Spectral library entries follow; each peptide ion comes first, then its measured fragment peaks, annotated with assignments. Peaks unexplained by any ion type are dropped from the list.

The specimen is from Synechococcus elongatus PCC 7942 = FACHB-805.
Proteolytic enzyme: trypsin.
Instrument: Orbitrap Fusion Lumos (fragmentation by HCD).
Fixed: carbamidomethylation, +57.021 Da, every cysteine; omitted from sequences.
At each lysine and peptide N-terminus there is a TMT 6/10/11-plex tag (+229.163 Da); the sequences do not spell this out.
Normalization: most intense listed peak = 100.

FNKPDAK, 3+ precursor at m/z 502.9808
120.081 7 Imm-F
230.171 100 tag ion
349.244 8 a1
376.276 17 y1
377.239 16 b1
424.774 20 b3 2+
447.314 53 y2
491.282 11 b2
508.829 10 y5 2+
530.813 56 b5 2+
562.340 9 y3
565.852 17 y6 2+
659.394 49 y4
Match confidence: 0.99